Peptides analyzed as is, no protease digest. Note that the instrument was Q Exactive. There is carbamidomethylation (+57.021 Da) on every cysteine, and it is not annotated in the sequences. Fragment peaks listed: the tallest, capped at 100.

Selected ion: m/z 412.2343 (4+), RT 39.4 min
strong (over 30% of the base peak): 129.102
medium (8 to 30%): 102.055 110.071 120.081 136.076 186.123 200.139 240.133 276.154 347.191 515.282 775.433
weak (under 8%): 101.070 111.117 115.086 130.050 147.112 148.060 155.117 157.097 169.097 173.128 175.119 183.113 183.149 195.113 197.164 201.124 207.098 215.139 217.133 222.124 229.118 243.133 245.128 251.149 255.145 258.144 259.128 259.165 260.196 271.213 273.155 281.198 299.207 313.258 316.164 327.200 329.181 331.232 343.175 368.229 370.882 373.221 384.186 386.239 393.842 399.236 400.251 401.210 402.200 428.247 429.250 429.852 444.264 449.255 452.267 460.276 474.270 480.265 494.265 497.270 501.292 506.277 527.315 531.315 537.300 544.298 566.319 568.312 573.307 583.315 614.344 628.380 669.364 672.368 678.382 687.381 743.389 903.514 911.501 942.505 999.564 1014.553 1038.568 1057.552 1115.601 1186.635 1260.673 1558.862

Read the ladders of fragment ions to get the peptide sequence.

A neutral mass of 1644.908 Da follows from the precursor at m/z 412.2343 with charge 4+.

y ions: C-terminus first, starting mass water plus a proton (19.018):
y1 148.060: +129.042 = E
y2 276.154: +128.094 = K
y3 347.191: +71.037 = A
y4 460.276: +113.085 = L/I
y5 531.315: +71.039 = A
y6 678.382: +147.067 = F
y7 775.433: +97.051 = P
y8 903.514: +128.081 = K
y 1260.673: +357.159 = a gap, left open
y 1558.862: +298.189 = a gap, left open
Taking the last y ion from MH+ leaves 87.05 = S

Reading from the N-terminal end, the b series starts at a proton (1.007):
b 273.155: +272.148 = a gap, left open
b 386.239: +113.084 = L/I
b 515.282: +129.043 = E
b 614.344: +99.062 = V
b 743.389: +129.045 = E
b 1115.601: +372.212 = a gap, left open
b 1186.635: +71.034 = A

Joining the ladders at b 273.155 and y 1558.862: 185.09 = a gap, perhaps A + N, or G + Q

Result: S<185.09>LEVEKPFALAKE, incomplete where a mass is shown. L is written for L/I.

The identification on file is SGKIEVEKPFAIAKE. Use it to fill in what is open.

GK weighs 185.116, for the gap of 185.09.
Peptide mass: 1644.909 Da (calculated).

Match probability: 99%
Matched peaks: 102.055 = imm E; 120.081 = imm F; 130.050 = y1-H2O; 148.060 = y1; 255.145 = b3-H2O; 258.144 = b5²⁺; 259.128 = y2-NH3; 273.155 = b3; 276.154 = y2; 299.207 = int(GKI); 316.164 = int(PFA); 329.181 = y3-H2O; 347.191 = y3; 368.229 = b4-H2O; 373.221 = int(KPF); 386.239 = b4; 428.247 = int(GKIE); 429.250 = int(PFAI); 452.267 = y8²⁺; 460.276 = y4; 497.270 = b5-H2O; 501.292 = y13³⁺; 515.282 = b5; 531.315 = y5; 566.319 = y10²⁺; 614.344 = b6; 628.380 = int(PFAIAK); 678.382 = y6; 687.381 = y12²⁺; 743.389 = b7; 775.433 = y7; 903.514 = y8; 1014.553 = y9-H2O; 1115.601 = b10; 1186.635 = b11; 1260.673 = y11; 1558.862 = y14